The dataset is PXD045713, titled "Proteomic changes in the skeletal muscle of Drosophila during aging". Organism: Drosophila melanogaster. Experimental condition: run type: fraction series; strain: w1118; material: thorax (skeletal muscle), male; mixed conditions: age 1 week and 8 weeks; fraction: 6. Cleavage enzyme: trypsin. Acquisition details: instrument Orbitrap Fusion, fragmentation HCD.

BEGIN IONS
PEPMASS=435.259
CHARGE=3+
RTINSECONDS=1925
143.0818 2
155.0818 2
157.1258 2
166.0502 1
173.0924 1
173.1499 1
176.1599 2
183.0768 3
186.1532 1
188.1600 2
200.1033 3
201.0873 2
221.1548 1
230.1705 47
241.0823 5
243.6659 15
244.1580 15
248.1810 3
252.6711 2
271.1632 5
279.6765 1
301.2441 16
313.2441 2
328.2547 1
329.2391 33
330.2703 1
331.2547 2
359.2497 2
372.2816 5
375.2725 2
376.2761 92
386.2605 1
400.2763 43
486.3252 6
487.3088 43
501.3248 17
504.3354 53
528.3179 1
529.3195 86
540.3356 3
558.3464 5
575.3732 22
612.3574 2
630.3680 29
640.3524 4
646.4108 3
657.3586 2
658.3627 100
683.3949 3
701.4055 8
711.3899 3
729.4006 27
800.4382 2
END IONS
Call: [TMT6plex]-VAEEAAQK[TMT6plex] (0.99)
Modified residues: a TMT 6/10/11-plex tag on the N-terminus and a TMT 6/10/11-plex tag on K8
Formula: C51[13C]8H100N12[15N]2O18
Backbone bonds with an ion: 7 of 7
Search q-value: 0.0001
Species: Drosophila melanogaster
Residues the ladder does not order: none
Peak assignments:
376.2761 → y1
504.3354 → y2
252.6711 → y2(2+)
575.3732 → y3
646.4108 → y4
329.2391 → b1
400.2763 → b2
529.3195 → b3
658.3627 → b4
729.4006 → b5
800.4382 → b6
359.2497 → y1-NH3
486.3252 → y2-H2O
487.3088 → y2-NH3
244.1580 → y2-NH3(2+)
558.3464 → y3-NH3
279.6765 → y3-NH3(2+)
640.3524 → b4-H2O
711.3899 → b5-H2O
301.2441 → a1
372.2816 → a2
501.3248 → a3
630.3680 → a4
701.4055 → a5
143.0818 → internal AA
173.0924 → internal AE-CO
183.0768 → internal AE-H2O
200.1033 → internal AQ
201.0873 → internal AE
230.1705 → cleaved tag